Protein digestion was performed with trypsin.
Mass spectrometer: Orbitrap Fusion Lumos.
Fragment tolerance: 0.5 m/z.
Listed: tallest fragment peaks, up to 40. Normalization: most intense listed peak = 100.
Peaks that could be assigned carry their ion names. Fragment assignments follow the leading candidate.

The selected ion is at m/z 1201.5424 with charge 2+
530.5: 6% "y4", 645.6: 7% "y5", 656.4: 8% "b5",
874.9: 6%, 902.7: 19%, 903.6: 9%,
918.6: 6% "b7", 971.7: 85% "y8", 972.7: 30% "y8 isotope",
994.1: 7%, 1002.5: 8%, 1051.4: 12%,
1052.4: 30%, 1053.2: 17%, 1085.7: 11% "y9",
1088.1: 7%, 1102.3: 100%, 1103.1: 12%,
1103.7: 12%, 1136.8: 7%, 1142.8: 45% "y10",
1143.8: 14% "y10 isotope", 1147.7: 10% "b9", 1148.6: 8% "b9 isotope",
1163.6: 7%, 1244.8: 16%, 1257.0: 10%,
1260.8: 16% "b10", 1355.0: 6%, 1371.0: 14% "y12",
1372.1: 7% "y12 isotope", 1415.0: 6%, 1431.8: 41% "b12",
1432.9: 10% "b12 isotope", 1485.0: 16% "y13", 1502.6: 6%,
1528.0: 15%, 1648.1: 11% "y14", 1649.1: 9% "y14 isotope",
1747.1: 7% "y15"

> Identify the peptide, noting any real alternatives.
VYDYDVYNDLGNPDNDIELR (prob. 0.99)

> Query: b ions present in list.
b5, b7, b9, b10 and b12.

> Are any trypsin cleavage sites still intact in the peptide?
Zero missed sites.

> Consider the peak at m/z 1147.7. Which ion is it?
The m/z 1147.7 peak is b9, meaning the first 9 residues (VYDYDVYND), charge 1+.

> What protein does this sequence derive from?
Lipoxygenase (LOX5, D8TFY6), residues 125 to 144; the same sequence is also encoded elsewhere (other genes: 2).